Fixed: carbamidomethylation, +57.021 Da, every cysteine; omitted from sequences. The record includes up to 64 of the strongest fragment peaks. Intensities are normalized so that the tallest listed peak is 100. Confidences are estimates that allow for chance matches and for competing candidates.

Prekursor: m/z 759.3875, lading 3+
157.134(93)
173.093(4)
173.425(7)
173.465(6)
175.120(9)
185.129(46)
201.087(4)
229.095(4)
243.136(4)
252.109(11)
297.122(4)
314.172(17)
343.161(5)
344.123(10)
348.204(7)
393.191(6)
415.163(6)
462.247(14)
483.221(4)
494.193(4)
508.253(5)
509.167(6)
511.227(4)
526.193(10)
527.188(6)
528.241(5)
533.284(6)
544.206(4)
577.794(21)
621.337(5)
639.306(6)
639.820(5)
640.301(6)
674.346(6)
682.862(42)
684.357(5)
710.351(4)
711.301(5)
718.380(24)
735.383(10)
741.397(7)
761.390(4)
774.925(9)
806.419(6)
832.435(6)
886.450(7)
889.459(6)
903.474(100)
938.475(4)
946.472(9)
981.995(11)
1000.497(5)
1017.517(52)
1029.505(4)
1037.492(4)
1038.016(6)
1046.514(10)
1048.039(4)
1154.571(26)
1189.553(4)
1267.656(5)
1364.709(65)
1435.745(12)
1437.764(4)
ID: AIEANNDLAPLHNPANLM[Dioxidation]GIR (prob. 0.85)
Formula: C96H158N30O32S; Bond coverage: 17 of 20; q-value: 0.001; Taxon: Fusobacterium nucleatum
Peak labels:
a2 157.134
int(EA-28) 173.093
y1 175.120
b2 185.129
int(EA) 201.087
int(NN) 229.095
int(IE) 243.136
int(HN) 252.109
b3 314.172
int(NDL) 343.161
int(NND) 344.123
int(PLH) 348.204
int(PLHN) 462.247
y4 508.253
y10(2+) 577.794
y5 621.337
y12-17(2+) 674.346
y12(2+) 682.862
b7-17 711.301
y13(2+) 718.380
y6 735.383
y14(2+) 774.925
y7 806.419
y15(2+) 832.435
y8-17 886.450
y16(2+) 889.459
y8 903.474
y17(2+) 946.472
y18(2+) 981.995
y9-17 1000.497
y9 1017.517
y19-17(2+) 1038.016
y19(2+) 1046.514
y10 1154.571
y11 1267.656
y12 1364.709
y13 1435.745

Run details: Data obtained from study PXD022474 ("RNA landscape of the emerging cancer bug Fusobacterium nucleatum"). The sample was prepared from Fusobacterium nucleatum subsp. nucleatum ATCC 23726. The sample: strain: ATCC 23726. The peptides result from digestion with trypsin. Tandem mass spectra were obtained on Orbitrap Fusion by means of HCD fragmentation.